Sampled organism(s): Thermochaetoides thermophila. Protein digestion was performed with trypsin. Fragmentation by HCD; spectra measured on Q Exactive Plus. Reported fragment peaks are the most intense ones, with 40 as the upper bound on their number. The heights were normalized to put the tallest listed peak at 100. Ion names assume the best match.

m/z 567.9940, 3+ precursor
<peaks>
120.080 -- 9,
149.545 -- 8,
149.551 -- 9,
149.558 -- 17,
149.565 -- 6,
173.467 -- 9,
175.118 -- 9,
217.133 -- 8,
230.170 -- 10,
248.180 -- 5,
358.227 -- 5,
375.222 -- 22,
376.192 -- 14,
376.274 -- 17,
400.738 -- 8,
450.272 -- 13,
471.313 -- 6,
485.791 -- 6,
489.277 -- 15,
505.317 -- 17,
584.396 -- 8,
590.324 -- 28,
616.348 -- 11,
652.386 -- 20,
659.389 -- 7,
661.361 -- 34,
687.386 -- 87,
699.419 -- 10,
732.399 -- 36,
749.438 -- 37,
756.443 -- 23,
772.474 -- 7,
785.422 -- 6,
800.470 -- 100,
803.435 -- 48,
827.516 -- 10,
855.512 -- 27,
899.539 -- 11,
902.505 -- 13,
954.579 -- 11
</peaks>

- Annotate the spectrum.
  175.12 -> y1 +R, 376.19 -> y3 +SN, 489.28 -> y4 +L, 590.32 -> y5 +T, 661.36 -> y6 +A, 732.40 -> y7 +A, 803.44 -> y8 +A, 902.51 -> y9 +V, 616.35 -> b4, 687.39 -> b5 +A, 800.47 -> b6 +L, 899.54 -> b7 +V, 785.42 -> y8-H2O, 659.39 -> a5, 772.47 -> a6, 230.17 -> intact tag

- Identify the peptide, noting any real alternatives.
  {"[+229.1629]-ITDGALVAAATLSNR": "99%"}

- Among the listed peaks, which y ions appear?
  y1, y3, y4, y5, y6, y7, y8 and y9.

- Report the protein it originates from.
  Putative heat shock protein (CTHT_0058070, G0SCQ6, Chaetomium thermophilum), residues 286 to 300.

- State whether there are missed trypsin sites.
  Zero.